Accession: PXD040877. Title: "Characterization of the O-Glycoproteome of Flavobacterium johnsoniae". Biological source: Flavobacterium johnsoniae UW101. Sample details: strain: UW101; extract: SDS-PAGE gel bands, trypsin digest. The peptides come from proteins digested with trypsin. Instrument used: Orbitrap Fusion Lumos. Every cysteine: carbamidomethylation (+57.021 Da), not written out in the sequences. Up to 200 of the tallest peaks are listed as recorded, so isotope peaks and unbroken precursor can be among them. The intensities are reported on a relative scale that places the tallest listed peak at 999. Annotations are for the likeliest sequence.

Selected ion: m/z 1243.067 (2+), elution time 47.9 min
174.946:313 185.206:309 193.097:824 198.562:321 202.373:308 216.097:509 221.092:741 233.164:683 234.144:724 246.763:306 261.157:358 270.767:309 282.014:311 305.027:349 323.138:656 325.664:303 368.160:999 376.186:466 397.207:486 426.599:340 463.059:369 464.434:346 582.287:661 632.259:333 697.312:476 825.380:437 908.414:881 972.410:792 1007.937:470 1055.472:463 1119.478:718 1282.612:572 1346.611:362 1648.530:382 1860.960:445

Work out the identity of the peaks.
234.144 (y2), 397.207 (y3), 582.287 (y5), 697.312 (y6), 825.380 (y7), 972.410 (y8), 1119.478 (y9), 1346.611 (y11), 221.092 (b2), 368.160 (b3), 908.414 (y8-CH4SO), 1055.472 (y9-CH4SO), 1282.612 (y11-CH4SO), 193.097 (a2), 216.097 (int. QS), 233.164 (int. FI-CO), 261.157 (int. FI), 376.186 (int. FID)

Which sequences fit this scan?
GYFIDQSQSLNLFM[Oxidation]QDANYSK (prob. 99%)

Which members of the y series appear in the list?
y2, y3, y5, y6, y7, y8, y9 and y11.

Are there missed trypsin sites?
Zero missed sites.

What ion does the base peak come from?
m/z 368.160 represents b3, namely the first 3 residues (GYF), charge 1+.